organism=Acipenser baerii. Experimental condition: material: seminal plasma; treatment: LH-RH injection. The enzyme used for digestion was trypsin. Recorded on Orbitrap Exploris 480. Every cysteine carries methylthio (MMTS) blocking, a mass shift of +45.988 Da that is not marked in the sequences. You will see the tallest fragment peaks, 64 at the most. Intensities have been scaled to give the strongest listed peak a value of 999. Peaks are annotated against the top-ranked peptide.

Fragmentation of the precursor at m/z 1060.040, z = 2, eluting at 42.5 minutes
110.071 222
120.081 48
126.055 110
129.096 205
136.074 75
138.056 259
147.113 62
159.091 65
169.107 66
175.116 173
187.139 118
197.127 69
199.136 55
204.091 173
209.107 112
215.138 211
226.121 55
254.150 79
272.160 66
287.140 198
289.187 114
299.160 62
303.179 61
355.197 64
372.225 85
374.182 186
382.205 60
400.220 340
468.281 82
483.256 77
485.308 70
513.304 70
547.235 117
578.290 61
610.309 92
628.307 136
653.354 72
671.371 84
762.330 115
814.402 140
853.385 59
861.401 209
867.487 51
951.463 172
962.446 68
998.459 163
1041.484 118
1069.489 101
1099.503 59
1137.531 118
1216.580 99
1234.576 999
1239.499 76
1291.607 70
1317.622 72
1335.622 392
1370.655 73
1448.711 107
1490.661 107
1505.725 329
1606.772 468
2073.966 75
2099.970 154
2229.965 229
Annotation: 110.071 = H immonium, 120.081 = F immonium, 197.127 = b2-H2O, 215.138 = b2, 254.150 = b3-H2O, 272.160 = b3, 372.225 = a4, 374.182 = y3, 382.205 = b4-H2O, 400.220 = b4, 485.308 = a5, 513.304 = b5, 610.309 = y5, 653.354 = b13++, 671.371 = b7, 814.402 = y7, 867.487 = b9-H2O, 951.463 = y8, 1137.531 = y10, 1216.580 = y11-H2O, 1234.576 = y11, 1317.622 = y12-H2O, 1335.622 = y12, 1448.711 = y13, 1505.725 = y14, 1606.772 = y15
Putative IDs:
1. LTGQITGLTPGEHGFHVHAF	70%
2. ITGQITGLTPGEHGFHVHAF	30%